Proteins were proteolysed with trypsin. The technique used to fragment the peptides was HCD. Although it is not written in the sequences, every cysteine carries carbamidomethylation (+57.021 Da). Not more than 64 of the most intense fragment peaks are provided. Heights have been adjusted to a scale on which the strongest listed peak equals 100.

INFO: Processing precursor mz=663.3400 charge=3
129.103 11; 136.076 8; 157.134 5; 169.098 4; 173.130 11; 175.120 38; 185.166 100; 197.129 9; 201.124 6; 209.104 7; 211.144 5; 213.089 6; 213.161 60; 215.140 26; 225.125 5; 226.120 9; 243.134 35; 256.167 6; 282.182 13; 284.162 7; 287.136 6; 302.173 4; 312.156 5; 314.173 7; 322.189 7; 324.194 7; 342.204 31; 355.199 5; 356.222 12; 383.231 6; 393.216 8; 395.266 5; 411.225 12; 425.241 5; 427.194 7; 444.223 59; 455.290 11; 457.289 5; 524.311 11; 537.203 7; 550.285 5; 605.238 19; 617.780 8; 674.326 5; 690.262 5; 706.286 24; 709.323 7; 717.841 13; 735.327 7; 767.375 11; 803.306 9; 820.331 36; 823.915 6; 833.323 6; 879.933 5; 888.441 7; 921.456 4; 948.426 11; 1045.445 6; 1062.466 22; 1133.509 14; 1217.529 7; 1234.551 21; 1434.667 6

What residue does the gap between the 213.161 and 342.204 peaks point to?
Difference 129.043, in line with glutamate (E) (residue mass 129.043).

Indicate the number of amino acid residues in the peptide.
Length: 18 residues.

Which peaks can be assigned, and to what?
  175.12 y1
  444.22 y4
  820.33 y7
  948.43 y8
  1062.47 y9
  1133.51 y10
  1234.55 y11
  617.78 y11++
  674.33 y12++
  1434.67 y13
  717.84 y13++
  767.38 y14++
  823.92 y15++
  888.44 y16++
  213.16 b2
  342.20 b3
  455.29 b4
  427.19 y4-NH3
  803.31 y7-NH3
  1045.45 y9-NH3
  1217.53 y11-NH3
  709.32 y13-NH3++
  879.93 y16-NH3++
  324.19 b3-H2O
  185.17 a2
  173.13 SI-CO internal
  197.13 IT-H2O internal
  201.12 SI internal
  215.14 IT internal
  225.13 LE-H2O internal
  243.13 LE internal
  284.16 SIT-H2O internal
  287.14 TAN internal
  302.17 SIT internal
  356.22 LEL internal

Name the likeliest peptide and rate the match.
VLELVSITANKN[Deamidated]TCPGDR, very likely